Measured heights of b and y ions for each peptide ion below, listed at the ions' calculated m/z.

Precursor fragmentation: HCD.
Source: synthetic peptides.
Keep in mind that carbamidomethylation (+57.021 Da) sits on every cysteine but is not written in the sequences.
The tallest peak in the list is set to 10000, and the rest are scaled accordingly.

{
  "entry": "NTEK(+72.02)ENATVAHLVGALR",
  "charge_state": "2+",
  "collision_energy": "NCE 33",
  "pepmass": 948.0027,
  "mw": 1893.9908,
  "Mz": [1350.749,1221.706,1107.663,1036.626,935.578,836.510,765.473,628.414,515.330,416.262,288.203,216.098,175.119],
  "I": [1813,2708,2333,2866,2366,3452,2729,2279,3486,3350,1152,4431,10000],
  "ion": ["y13","y12","y11","y10","y9","y8","y7","y6","y5","y4","y2","b2","y1"]
}

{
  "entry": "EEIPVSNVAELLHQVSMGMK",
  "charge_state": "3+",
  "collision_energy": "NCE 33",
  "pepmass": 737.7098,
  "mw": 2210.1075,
  "Mz": [1742.893,1643.824,1556.792,1442.749,1343.681,1272.644,1143.601,1068.521,1030.517,977.018,920.476,917.433,873.457,871.950,868.441,822.416,780.374,778.900,721.878,672.344,655.330,652.316,636.826,572.304,553.247,515.762,466.215,459.220,372.177,335.175,278.153,259.092,147.113],
  "I": [60,569,272,425,3079,1576,1445,90,2175,356,4624,3555,195,1428,48,4983,1632,594,541,1121,51,1016,246,264,1650,122,640,681,388,1202,440,10000,908],
  "ion": ["y16","y15","y14","y13","y12","y11","y10","b10","y9","y18^2","y17^2","y8","b16^2","y16^2","b8","y15^2","y7","y14^2","y13^2","y12^2","b6","y6","y11^2","y10^2","y5","y9^2","y4","y8^2","b3","y3","y2","b2","y1"]
}

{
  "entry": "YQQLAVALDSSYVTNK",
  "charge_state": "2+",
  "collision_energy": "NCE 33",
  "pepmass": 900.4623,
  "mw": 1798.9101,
  "Mz": [1508.796,1380.737,1267.653,1196.616,1097.547,1026.510,913.426,798.399,774.414,711.367,703.377,624.335,604.309,533.272,461.272,420.188,362.203,292.129,261.156,147.113],
  "I": [979,2131,6206,4446,7783,3433,3794,4058,312,1151,992,1761,1499,1554,2507,6660,6694,10000,2035,2751],
  "ion": ["y14","y13","y12","y11","y10","y9","y8","y7","b7","y6","b6","y5","b5","b4","y4","b3","y3","b2","y2","y1"]
}

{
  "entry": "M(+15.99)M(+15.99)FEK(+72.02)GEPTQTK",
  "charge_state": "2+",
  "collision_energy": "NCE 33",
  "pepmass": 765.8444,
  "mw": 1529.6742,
  "Mz": [1383.646,1236.611,1089.542,960.500,957.369,828.327,771.305,760.384,703.362,692.327,618.809,574.320,571.189,545.275,480.753,479.188,477.267,442.146,376.219,295.078,248.160,147.113],
  "I": [150,4556,2996,3875,698,293,624,6455,627,121,209,10000,1588,153,158,256,542,1614,862,4744,1771,1146],
  "ion": ["y11","y10","y9","y8","b7","b6","b5","y7","y6","y11^2","y10^2","y5","b4","y9^2","y8^2","b7^2","y4","b3","y3","b2","y2","y1"]
}

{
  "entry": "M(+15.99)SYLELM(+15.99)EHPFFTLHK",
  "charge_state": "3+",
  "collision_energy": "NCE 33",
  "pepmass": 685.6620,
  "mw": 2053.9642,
  "Mz": [1544.757,1415.714,1302.630,1155.595,1026.552,910.956,889.493,829.424,792.440,772.882,708.361,651.819,645.372,640.265,513.780,498.303,445.250,398.138,397.256,284.172,235.075,147.113],
  "I": [361,504,1019,1935,1919,1055,10000,3369,1384,2595,2959,1168,1624,472,616,748,1445,6372,1025,6045,7515,3909],
  "ion": ["y12","y11","y10","y9","y8","y14^2","y7","y13^2","y6","y12^2","y11^2","y10^2","y5","b5","y8^2","y4","y7^2","b3","y3","y2","b2","y1"]
}

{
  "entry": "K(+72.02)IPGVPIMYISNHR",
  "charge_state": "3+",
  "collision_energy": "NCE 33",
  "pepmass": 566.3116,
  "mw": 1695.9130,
  "Mz": [1130.578,1033.525,920.441,789.400,693.378,692.364,664.403,626.337,615.327,567.350,565.792,517.266,513.253,460.724,426.221,411.260,395.204,314.207,312.178,175.119],
  "I": [10000,1344,5947,5122,607,1724,345,3386,277,1216,5361,537,3298,637,493,240,337,1793,436,2299],
  "ion": ["y9","y8","y7","y6","b12^2","y12^2","b6","y5","y10^2","b5","y9^2","y8^2","y4","y7^2","y3","b3","y6^2","b2","y2","y1"]
}

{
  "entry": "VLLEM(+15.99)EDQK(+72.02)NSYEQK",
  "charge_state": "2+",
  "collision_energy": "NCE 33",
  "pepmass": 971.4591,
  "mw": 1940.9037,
  "Mz": [1340.596,1211.554,968.468,768.352,654.309,567.277,404.214,326.244,213.160,147.113],
  "I": [2375,3660,2874,4285,3176,2827,2202,1874,10000,7329],
  "ion": ["y10","y9","y7","y6","y5","y4","y3","b3","b2","y1"]
}

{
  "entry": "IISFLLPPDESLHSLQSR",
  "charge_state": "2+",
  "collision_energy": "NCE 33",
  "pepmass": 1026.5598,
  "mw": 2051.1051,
  "Mz": [1478.760,1365.676,1268.623,1171.570,1056.543,927.501,727.385,683.341,634.815,574.360,461.276,314.207,227.175,175.119],
  "I": [980,10000,1211,544,1111,341,397,4141,556,917,2379,768,928,978],
  "ion": ["y13","y12","y11","y10","y9","y8","y6","y12^2","y11^2","b5","b4","b3","b2","y1"]
}